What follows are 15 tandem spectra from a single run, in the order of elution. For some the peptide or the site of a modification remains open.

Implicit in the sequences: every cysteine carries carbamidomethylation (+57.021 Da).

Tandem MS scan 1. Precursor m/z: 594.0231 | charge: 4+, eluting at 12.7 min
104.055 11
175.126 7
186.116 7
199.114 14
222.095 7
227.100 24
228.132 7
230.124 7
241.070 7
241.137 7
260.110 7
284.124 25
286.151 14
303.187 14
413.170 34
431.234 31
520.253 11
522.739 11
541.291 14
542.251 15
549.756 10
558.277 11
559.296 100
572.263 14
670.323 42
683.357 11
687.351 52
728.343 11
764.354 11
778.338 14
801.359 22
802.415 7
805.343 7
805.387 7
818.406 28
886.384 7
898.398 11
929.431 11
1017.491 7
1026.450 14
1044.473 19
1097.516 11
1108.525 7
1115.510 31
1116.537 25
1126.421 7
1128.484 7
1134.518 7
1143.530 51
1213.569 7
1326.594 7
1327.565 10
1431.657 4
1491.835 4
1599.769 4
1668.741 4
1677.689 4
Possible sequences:
* EKREEEENVPEGEMQQQQR (90%)
Modifications: none | Cleavages seen: 7 of 18 | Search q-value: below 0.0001 | Stretches of unproven order: E1-E6, E7-N8, P10-E13, Q17-R19
Fragment matches: imm. M 104.055 | b3-NH3²⁺ 199.114 | int. PEG 284.124 | y2-NH3 286.151 | y3 431.234 | b8²⁺ 522.739 | y4 559.296 | b9²⁺ 572.263 | y5-NH3 670.323 | y5 687.351 | b13²⁺ 778.338 | b6 801.359 | y6 818.406 | y7-H2O 929.431 | b8-H2O 1026.450 | b8 1044.473 | y9-H2O 1115.510 | b9 1143.530 | b14-H2O 1668.741

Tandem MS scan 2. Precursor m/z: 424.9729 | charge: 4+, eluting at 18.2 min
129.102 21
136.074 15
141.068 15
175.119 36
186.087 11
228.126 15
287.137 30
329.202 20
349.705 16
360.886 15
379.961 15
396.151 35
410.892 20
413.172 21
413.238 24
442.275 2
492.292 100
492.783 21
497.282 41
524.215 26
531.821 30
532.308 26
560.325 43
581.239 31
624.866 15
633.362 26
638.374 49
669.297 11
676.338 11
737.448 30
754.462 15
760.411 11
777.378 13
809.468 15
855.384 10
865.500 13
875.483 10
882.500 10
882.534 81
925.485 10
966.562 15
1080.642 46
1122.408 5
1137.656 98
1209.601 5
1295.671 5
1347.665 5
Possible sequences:
* GSTGEQGPTGAVGLRGPR (90%)
Modifications: none | Cleavages seen: 8 of 17 | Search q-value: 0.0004 | Stretches of unproven order: G1-E5, G10-A11, V12-R15, G16-P17
Fragment matches: y1 175.119 | int. QG 186.087 | y3 329.202 | y11³⁺ 360.886 | y10²⁺ 492.292 | y11-H2O²⁺ 531.821 | y11-NH3²⁺ 532.308 | y12-H2O²⁺ 560.325 | y13²⁺ 633.362 | y6-NH3 638.374 | b15-NH3²⁺ 676.338 | y7-NH3 737.448 | y7 754.462 | y9-NH3 865.500 | y9 882.534 | y10-NH3 966.562 | y11 1080.642 | y12 1137.656

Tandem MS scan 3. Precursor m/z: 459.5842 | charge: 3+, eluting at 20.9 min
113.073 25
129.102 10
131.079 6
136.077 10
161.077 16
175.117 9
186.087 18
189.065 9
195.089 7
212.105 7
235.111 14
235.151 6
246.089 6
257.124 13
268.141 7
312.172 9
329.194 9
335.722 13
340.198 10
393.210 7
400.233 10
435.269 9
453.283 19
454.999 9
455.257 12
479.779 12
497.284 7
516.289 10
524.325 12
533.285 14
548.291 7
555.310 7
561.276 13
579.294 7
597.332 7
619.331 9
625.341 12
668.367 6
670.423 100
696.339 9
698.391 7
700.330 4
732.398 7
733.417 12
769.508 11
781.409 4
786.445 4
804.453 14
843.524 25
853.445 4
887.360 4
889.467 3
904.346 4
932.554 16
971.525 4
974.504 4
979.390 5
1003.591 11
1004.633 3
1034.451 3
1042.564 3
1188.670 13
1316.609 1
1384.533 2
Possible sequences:
* GMGQAYVPNKIAK (99%)
Modifications: none | Cleavages seen: 5 of 12 | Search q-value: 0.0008 | Stretches of unproven order: G1-M2, Y6-V7, P8-K13
Fragment matches: y1-H2O 129.102 | imm. Y 136.077 | b3 246.089 | int. GQA 257.124 | int. PNK 340.198 | int. PNKI 453.283 | y6 670.423 | y8 932.554 | y9 1003.591 | y11 1188.670

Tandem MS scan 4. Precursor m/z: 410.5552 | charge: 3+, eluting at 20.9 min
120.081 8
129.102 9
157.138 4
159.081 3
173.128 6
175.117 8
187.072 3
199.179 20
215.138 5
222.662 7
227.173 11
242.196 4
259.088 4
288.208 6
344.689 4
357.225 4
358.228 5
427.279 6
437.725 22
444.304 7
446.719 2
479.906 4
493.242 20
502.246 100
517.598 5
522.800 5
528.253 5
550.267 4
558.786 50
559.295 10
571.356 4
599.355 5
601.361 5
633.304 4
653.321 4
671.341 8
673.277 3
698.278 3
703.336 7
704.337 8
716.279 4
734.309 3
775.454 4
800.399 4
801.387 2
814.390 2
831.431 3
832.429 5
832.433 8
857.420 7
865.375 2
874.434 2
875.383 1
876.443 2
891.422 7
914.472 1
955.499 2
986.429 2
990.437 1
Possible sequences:
* LLEGEEDRLR (99%)
Modifications: none | Cleavages seen: 7 of 9 | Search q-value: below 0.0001 | Stretches of unproven order: G4-E5, E6-D7
Fragment matches: y1 175.117 | int. EG 187.072 | a2 199.179 | b2 227.173 | y2 288.208 | y5²⁺ 344.689 | y3-NH3 427.279 | y7²⁺ 437.725 | y3 444.304 | y8-H2O²⁺ 493.242 | y8²⁺ 502.246 | y9-NH3²⁺ 550.267 | y9²⁺ 558.786 | b6-H2O 653.321 | y5-NH3 671.341 | y6-NH3 800.399 | y7-NH3 857.420 | y7 874.434

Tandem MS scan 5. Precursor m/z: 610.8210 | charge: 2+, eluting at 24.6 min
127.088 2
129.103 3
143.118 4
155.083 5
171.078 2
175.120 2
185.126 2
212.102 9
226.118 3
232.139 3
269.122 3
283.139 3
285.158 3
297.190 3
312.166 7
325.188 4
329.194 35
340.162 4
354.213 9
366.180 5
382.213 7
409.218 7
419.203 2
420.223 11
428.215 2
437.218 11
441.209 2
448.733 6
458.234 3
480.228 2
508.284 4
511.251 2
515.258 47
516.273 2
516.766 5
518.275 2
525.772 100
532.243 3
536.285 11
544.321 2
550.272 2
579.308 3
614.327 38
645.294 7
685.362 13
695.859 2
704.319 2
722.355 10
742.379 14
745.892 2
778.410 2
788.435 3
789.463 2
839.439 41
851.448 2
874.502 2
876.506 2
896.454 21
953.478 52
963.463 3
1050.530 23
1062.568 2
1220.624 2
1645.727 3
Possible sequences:
* GLPGGPGAVGEPGR (99%)
Modifications: none | Cleavages seen: 12 of 13 | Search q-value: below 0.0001 | Stretches of unproven order: G1-L2
Fragment matches: int. PG-CO 127.088 | a2 143.118 | int. PG 155.083 | y1 175.120 | int. PGG 212.102 | int. PGA 226.118 | y2 232.139 | int. GGPG 269.122 | int. GPGA 283.139 | int. GAVG 285.158 | a4 297.190 | y3-NH3 312.166 | b4 325.188 | y3 329.194 | a5 354.213 | int. PGGPG 366.180 | b5 382.213 | y9²⁺ 420.223 | int. PGGPGA 437.218 | y4-NH3 441.209 | y10²⁺ 448.733 | y4 458.234 | int. PGAVGE 511.251 | y5 515.258 | y12-H2O²⁺ 516.766 | b7-H2O 518.275 | y12²⁺ 525.772 | b7 536.285 | y6 614.327 | y7 685.362 | y8 742.379 | y9 839.439 | y10 896.454 | y11 953.478 | y12 1050.530

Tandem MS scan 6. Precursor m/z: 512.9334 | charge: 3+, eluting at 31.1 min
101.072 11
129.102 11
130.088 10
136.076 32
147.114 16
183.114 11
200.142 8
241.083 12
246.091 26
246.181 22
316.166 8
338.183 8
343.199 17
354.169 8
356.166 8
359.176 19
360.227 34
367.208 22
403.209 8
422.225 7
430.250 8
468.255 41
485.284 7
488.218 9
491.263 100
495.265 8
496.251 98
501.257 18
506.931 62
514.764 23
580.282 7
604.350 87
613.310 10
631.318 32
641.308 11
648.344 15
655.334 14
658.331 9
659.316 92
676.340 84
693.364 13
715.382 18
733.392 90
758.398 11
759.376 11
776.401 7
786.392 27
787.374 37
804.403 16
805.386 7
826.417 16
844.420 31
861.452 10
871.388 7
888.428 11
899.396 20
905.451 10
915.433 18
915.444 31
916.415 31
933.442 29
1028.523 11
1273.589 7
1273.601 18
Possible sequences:
* QVREYQELMNVK (99%)
Modifications: none | Cleavages seen: 8 of 11 | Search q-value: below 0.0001 | Stretches of unproven order: Q1-V2, R3-Y5
Fragment matches: a1 101.072 | y1-H2O 129.102 | y1-NH3 130.088 | imm. Y 136.076 | y1 147.114 | a2 200.142 | int. MN 246.091 | y2 246.181 | y3-NH3 343.199 | int. LMN 359.176 | y3 360.227 | b3-NH3 367.208 | y7-H2O²⁺ 422.225 | int. ELMN 488.218 | y4 491.263 | b4-H2O 495.265 | b4-NH3 496.251 | precursor-H2O³⁺ 506.931 | b8-H2O²⁺ 514.764 | b9-H2O²⁺ 580.282 | y5 604.350 | a5 648.344 | y10²⁺ 655.334 | b5-H2O 658.331 | b5-NH3 659.316 | b5 676.340 | y6-H2O 715.382 | y6 733.392 | b6-H2O 786.392 | b6-NH3 787.374 | b6 804.403 | y7-NH3 844.420 | y7 861.452 | a7 905.451 | b7-H2O 915.433 | b7-NH3 916.415 | b7 933.442 | b8-H2O 1028.523 | b10-H2O 1273.601

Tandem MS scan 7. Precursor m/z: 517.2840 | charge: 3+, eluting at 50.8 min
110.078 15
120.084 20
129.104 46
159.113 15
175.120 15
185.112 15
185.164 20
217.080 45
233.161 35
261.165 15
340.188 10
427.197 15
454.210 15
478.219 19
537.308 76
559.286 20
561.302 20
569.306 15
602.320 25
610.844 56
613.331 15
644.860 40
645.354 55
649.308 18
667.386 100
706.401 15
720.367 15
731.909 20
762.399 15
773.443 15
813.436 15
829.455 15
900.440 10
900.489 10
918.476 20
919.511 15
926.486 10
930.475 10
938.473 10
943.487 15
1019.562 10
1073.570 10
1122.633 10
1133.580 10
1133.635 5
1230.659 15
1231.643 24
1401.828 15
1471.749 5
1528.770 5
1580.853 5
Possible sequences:
* SELFINLREVSSR (99%)
Modifications: none | Cleavages seen: 6 of 12 | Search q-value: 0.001 | Stretches of unproven order: I5-S11
Fragment matches: imm. F 120.084 | y1 175.120 | b2 217.080 | y9²⁺ 537.308 | y5-H2O 559.286 | y10²⁺ 610.844 | b11²⁺ 644.860 | y11²⁺ 667.386 | y12²⁺ 731.909 | y7-NH3 829.455 | y8-NH3 943.487

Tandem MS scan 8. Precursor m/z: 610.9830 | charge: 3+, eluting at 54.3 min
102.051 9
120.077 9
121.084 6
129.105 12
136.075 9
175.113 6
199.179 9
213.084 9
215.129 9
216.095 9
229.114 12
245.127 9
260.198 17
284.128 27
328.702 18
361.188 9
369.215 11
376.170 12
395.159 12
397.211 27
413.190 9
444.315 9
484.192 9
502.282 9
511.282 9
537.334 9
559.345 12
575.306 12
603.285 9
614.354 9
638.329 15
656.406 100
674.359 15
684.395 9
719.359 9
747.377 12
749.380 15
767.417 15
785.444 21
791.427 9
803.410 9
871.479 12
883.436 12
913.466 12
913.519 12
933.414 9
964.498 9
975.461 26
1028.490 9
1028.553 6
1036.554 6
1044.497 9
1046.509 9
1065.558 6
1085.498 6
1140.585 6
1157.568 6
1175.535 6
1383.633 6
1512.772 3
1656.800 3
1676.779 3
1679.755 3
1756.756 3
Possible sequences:
* AKLMMVEDGAEPDALIK (99%)
Modifications: none | Cleavages seen: 9 of 16 | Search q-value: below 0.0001 | Stretches of unproven order: A1-M5, D8-G9, A14-L15, I16-K17
Fragment matches: y2 260.198 | y6²⁺ 328.702 | int. LMM 376.170 | int. PDAL 397.211 | y4 444.315 | y5 559.345 | b5 575.306 | y6 656.406 | y7-H2O 767.417 | y7 785.444 | b7 803.410 | b9 975.461 | b10-H2O 1028.490 | b10 1046.509 | y11 1157.568 | b11 1175.535

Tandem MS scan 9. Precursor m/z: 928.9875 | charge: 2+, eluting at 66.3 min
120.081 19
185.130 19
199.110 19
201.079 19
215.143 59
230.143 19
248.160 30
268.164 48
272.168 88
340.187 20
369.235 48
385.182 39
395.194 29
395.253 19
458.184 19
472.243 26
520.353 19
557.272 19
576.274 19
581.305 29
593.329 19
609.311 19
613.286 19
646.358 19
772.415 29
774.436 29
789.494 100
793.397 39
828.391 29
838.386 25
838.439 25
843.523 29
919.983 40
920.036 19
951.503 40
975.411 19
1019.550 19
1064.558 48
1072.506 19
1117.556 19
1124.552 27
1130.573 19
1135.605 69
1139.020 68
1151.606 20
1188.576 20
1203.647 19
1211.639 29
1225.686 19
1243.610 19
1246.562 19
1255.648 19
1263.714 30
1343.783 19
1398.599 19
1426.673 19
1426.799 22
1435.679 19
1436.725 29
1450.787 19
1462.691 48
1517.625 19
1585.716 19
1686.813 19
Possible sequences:
* EISTYKALLEGAGEFTK (90%)
Modifications: none | Cleavages seen: 5 of 16 | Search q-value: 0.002 | Stretches of unproven order: E1-Y5, E10-F15, T16-K17
Fragment matches: imm. F 120.081 | a2 215.143 | y2 248.160 | b5-H2O 576.274 | b7 793.397 | y8 838.386 | precursor-H2O²⁺ 919.983 | y10 1064.558 | y11 1135.605 | y12 1263.714

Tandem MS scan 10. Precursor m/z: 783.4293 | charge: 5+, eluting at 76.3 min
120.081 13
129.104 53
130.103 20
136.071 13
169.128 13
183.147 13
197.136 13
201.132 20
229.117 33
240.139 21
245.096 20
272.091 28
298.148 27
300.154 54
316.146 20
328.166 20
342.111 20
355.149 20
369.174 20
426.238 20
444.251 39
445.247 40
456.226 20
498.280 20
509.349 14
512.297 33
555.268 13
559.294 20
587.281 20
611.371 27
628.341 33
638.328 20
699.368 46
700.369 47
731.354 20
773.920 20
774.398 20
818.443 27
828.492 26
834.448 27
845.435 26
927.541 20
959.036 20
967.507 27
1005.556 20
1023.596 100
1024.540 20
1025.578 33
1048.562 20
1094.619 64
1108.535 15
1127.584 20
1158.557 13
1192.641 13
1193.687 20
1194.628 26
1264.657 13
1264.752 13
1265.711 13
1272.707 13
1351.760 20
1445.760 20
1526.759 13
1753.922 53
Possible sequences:
* QKDVKPKPTPIDDTAALDILSSDLSAVAPVKPSAPEAK (60%)
Fragment matches: b2-H2O²⁺ 120.081 | int. ALD 300.154 | int. APEA 369.174 | y4-H2O 426.238 | y4 444.251 | y10²⁺ 512.297 | y7 699.368 | b14-NH3²⁺ 773.920 | b18²⁺ 967.507 | b9-NH3 1005.556 | y10 1023.596 | y11 1094.619 | y12 1193.687 | y14 1351.760 | b28²⁺ 1445.760 | y18 1753.922

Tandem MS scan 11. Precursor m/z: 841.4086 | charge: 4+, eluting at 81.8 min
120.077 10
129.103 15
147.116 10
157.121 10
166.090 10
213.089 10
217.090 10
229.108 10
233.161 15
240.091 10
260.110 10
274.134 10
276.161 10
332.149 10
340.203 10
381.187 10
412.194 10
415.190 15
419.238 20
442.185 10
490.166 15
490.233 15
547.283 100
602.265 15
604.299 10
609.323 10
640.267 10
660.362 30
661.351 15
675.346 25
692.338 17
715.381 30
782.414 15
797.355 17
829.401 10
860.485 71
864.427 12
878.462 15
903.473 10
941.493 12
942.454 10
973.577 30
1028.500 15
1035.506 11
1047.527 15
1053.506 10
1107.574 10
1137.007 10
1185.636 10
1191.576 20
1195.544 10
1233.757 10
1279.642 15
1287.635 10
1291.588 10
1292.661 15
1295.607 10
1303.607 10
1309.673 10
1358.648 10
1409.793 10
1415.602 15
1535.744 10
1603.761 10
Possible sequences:
* NCQSLDSNLASAHNKMENDFLLSLLPSSTR (60%)
Fragment matches: b4 490.166 | int. NDFL 490.233 | y5 547.283 | y6 660.362 | b21³⁺ 797.355 | y8 860.485 | y9 973.577 | b21²⁺ 1195.544 | y23²⁺ 1279.642 | b23²⁺ 1295.607 | b28-NH3²⁺ 1535.744

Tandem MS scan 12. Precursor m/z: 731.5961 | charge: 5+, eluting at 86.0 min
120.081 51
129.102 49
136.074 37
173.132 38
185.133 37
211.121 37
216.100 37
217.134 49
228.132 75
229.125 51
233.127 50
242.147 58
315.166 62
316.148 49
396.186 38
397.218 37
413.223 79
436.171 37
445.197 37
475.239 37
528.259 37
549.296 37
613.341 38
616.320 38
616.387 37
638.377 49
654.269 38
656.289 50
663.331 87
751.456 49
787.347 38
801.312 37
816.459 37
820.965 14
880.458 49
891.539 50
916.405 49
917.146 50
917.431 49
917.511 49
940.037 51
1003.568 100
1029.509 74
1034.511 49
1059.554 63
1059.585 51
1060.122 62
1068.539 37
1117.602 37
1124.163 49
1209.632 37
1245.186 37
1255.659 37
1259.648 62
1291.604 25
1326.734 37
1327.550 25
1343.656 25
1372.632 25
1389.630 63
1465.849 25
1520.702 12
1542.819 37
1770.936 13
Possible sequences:
* VQSSFNLEPYEIQIKPLREKLQLLMQDHTR (90%)
Modifications: none | Cleavages seen: 10 of 29 | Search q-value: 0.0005 | Stretches of unproven order: V1-Q2, S4-P9, E11-I12, K15-L24, M25-Q26, H28-R30
Fragment matches: imm. F 120.081 | imm. Y 136.074 | b2 228.132 | b3 315.166 | y3 413.223 | y4 528.259 | y6 787.347 | b15-NH3²⁺ 880.458 | y16²⁺ 1003.568 | y17²⁺ 1060.122 | y18²⁺ 1124.163 | y20²⁺ 1245.186 | y21²⁺ 1326.734

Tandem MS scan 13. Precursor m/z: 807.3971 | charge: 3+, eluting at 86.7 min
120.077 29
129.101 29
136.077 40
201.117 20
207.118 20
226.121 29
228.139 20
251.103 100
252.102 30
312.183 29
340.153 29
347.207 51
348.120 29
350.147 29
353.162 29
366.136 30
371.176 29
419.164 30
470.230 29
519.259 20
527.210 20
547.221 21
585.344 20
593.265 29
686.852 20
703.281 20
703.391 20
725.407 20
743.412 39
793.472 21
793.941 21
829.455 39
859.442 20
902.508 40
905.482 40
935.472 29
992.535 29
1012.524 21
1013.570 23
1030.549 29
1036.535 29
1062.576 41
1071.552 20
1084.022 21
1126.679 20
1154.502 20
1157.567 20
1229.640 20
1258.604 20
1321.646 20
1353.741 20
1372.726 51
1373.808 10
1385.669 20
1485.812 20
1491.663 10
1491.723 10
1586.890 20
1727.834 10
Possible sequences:
* DYSAYYATINDLQAKIQDATR (90%)
Modifications: none | Cleavages seen: 8 of 20 | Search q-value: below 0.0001 | Stretches of unproven order: D1-Y2, A4-Y6, N10-Q13, A14-D18, A19-R21
Fragment matches: imm. Y 136.077 | a2 251.103 | y3 347.207 | b3-H2O 348.120 | b3 366.136 | b4-H2O 419.164 | y13²⁺ 743.412 | y14²⁺ 793.941 | y15²⁺ 829.455 | y8 902.508 | y19²⁺ 1071.552 | y12 1372.726 | y13 1485.812

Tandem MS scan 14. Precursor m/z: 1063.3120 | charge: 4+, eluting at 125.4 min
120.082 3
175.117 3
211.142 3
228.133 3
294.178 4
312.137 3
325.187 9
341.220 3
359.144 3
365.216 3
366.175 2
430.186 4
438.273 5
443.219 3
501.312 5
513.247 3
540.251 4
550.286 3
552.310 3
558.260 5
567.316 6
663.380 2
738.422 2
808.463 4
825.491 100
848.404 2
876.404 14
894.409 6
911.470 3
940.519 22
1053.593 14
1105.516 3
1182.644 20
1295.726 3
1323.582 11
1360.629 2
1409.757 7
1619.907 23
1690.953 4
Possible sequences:
* INLFLHITGRRADGYHSIESVFQLIDWQDTVHLSLR (60%)
Fragment matches: imm. F 120.082 | y1 175.117 | b2 228.133 | b3 341.220 | b6 738.422 | y7-NH3 808.463 | y7 825.491 | y8 940.519

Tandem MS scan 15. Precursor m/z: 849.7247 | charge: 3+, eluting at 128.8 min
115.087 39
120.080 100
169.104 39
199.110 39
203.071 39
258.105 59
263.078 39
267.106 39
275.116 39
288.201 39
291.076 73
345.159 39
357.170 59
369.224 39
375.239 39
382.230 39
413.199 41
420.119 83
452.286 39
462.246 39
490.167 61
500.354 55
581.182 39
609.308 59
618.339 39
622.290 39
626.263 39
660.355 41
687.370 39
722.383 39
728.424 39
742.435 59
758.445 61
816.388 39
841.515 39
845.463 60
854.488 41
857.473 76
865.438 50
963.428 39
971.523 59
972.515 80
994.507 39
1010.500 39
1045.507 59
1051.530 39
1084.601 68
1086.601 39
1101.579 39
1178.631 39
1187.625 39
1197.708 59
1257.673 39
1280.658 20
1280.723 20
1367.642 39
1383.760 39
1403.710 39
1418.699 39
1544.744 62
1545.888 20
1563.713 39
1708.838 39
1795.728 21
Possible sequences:
* CFEFPCYCWLLNDNQVIIR (90%)
Modifications: only the fixed ones | Cleavages seen: 7 of 18 | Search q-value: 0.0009 | Stretches of unproven order: C1-C8, D13-Q15, V16-I17, I18-R19
Fragment matches: imm. F 120.080 | y2 288.201 | y4 500.354 | y7 857.473 | y8 971.523 | y9 1084.601 | y10 1197.708 | y11 1383.760

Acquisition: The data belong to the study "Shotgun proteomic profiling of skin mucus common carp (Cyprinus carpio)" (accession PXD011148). The sample was prepared from Cyprinus carpio. The peptides come from proteins digested with trypsin. The mass spectrometer was TripleTOF 5600.